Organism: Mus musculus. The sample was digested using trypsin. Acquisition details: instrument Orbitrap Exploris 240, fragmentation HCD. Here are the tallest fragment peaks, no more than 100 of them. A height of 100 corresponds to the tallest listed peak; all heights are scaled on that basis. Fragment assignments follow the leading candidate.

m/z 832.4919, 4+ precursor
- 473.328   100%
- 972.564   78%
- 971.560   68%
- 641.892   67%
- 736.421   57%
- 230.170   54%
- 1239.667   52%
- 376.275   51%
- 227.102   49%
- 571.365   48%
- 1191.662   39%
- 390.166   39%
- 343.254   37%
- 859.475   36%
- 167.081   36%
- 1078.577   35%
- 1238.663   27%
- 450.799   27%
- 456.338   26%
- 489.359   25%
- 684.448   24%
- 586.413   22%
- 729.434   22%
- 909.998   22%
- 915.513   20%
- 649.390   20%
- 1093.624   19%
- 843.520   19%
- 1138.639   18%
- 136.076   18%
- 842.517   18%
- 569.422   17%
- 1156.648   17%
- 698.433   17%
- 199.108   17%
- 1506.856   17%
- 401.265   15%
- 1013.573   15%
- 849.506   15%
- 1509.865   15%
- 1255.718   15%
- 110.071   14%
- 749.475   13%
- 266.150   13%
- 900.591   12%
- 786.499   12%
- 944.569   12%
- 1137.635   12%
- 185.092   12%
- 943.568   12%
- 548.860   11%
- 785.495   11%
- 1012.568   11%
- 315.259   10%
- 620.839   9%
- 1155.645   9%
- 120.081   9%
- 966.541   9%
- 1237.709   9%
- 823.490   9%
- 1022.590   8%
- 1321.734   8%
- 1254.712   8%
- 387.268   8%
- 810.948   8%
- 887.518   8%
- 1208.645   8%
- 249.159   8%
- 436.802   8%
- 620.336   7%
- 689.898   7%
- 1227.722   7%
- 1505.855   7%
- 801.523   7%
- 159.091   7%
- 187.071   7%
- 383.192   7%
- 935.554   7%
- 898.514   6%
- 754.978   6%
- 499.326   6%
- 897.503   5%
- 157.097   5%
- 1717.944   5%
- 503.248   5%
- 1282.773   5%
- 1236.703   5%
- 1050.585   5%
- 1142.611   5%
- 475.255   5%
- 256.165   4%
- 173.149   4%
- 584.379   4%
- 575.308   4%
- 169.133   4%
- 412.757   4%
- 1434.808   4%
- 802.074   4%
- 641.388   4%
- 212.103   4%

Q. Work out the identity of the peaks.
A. [(376.28, "y1 +K[+229.1629]"), (689.90, "y10(2+)"), (1506.86, "y11 +Q"), (810.95, "y12(2+) +N"), (1717.94, "y13 +P"), (859.48, "y13(2+)"), (910.00, "y14(2+) +T"), (966.54, "y15(2+) +I"), (801.52, "b3 +[+229.1629]-DK[+229.1629]V"), (401.27, "b3(2+)"), (900.59, "b4 +V"), (450.80, "b4(2+)"), (499.33, "b5(2+) +P"), (548.86, "b6(2+) +V"), (584.38, "b7(2+) +A"), (1282.77, "b8 +D"), (641.89, "b8(2+)"), (698.43, "b9(2+) +I"), (754.98, "b10(2+) +I"), (1156.65, "y19-H2O(2+)"), (1254.71, "y21-H2O(2+)"), (684.45, "b2-H2O"), (383.19, "int. PVAD"), (120.08, "Imm-F"), (230.17, "tag ion")]

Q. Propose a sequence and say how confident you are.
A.
1. [+229.1629]-DK[+229.1629]VVPVADIITPNQFEAELLSGRK[+229.1629] (confidence 99%)
Probable second peptide in the scan: [+229.1629]-ILIDTGEPSVPEYISC[+57.0215]LK[+229.1629], 3+, precursor 831.46. Ions: b2 456.34, y2 489.36, b3 569.42, y3 649.39, y4 736.42, b5 785.50, b6 842.52, y5 849.51, b7 971.56, y6 1012.57, b9 1155.65, y8 1238.66